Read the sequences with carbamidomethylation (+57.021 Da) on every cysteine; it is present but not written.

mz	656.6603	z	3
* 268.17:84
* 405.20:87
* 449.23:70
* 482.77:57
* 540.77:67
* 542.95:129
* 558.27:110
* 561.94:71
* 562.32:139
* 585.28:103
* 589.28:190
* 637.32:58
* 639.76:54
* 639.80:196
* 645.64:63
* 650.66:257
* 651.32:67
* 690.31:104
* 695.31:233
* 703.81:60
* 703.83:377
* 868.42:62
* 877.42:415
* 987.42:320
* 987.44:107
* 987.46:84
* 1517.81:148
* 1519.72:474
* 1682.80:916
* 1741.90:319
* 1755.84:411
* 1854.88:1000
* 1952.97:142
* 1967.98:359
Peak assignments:
ion	m/z
y4	589.28
y8	987.42
y9 2+	558.27
y10 2+	639.80
y11 2+	703.83
y12	1519.72
y13	1682.80
y14 2+	877.42
y14 3+	585.28
y15	1854.88
b4	449.23
b5	562.32
y11-NH3 2+	695.31
y14-H2O 2+	868.42
b3-H2O	268.17
b8-NH3 2+	482.77
p-H2O 3+	650.66
Best match: LTAYLQYKPDADWNNR (secure, 99%)
Chemical formula: C89H130N24O27
Monoisotopic mass: 1966.9537 Da
Cleavages seen: 9 of 15
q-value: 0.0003
Observed mass: 1966.959 Da
Order not fixed by the main ion series: P9-D12, W13-R16

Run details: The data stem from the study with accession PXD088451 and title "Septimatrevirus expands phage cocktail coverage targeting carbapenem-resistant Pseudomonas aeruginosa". Proteolysis was carried out with trypsin. Spectrometer: timsTOF HT.